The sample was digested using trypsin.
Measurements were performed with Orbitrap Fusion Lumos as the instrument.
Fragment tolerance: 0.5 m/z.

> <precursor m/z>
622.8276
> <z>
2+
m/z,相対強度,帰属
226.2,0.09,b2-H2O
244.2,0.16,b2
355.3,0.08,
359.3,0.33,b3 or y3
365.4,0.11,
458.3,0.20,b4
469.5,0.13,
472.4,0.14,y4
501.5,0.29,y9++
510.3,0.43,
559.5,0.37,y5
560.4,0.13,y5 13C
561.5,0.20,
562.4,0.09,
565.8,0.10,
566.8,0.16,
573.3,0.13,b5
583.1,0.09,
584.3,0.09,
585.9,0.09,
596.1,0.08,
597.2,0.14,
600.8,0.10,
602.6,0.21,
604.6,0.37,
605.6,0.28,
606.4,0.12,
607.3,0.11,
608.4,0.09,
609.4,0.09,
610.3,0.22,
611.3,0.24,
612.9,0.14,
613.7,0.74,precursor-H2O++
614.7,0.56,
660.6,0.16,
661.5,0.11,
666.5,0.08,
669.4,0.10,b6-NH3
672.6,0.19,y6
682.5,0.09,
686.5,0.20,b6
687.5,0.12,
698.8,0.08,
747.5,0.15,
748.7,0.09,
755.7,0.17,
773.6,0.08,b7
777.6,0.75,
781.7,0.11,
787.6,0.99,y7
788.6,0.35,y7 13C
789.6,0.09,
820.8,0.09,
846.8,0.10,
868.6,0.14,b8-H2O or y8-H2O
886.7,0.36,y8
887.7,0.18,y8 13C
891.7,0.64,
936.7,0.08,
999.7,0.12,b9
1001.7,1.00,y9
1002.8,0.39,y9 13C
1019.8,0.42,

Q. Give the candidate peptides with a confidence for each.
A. NEDVDLSIIAR
Confidence: 99%

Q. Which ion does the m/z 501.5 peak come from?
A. m/z 501.5 is assigned as y9++, that is, the last 9 residues (DVDLSIIAR), charge 2+.

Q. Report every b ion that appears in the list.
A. b2, b4, b5, b6, b7 and b9.

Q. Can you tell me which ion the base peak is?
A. The ion at m/z 1001.7 is y9, corresponding to the last 9 residues (DVDLSIIAR), charge 1+.

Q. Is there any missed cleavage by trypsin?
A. Count: 0.